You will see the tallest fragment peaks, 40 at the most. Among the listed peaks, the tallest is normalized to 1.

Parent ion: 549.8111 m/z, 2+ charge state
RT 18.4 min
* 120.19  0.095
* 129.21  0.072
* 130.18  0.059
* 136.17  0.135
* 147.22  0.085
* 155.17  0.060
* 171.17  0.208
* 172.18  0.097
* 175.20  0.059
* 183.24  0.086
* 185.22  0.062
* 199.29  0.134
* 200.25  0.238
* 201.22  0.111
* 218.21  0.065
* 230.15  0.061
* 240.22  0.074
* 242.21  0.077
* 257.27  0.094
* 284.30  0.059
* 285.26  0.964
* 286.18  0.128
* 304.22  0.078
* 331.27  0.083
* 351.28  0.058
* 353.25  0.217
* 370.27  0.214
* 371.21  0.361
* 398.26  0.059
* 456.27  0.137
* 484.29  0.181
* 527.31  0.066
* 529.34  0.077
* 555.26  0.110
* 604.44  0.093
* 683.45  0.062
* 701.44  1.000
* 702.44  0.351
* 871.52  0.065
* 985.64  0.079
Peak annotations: 129.21 -> y1-H2O, 147.22 -> y1, 171.17 -> b2, 200.25 -> y2-H2O, 218.21 -> y2, 257.27 -> a3, 285.26 -> b3, 331.27 -> y3, 351.28 -> y7^2+, 370.27 -> a4, 398.26 -> b4, 529.34 -> y5-H2O, 604.44 -> y6, 683.45 -> y7-H2O, 701.44 -> y7, 702.44 -> y7 13C, 985.64 -> y10
Top candidate: IGNIPGSEIAK (confidence 99%)
Modifications: none; Elemental formula: C48H83N13O16; Precursor error: -0.4 ppm; Share of listed intensity explained: 60%; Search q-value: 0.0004; From protein: Protein D2 isoform X1 (408516, A0A7M7IWK8); Location: 116-126; Species: Apis mellifera; Observed mass: 1097.608 Da; Residues the ladder does not order: G6-E8

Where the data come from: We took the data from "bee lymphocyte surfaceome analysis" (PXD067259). Organism(s): Apis mellifera. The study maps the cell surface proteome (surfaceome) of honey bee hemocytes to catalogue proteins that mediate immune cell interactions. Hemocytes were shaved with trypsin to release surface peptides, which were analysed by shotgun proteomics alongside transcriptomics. Experimental condition: material: hemocytes; extract: cell-surface tryptic shaving peptides. The protease used was trypsin. Instrument used: Orbitrap Exploris 240. Fragmentation used: HCD. Expect fragment mass errors of up to 0.5 m/z.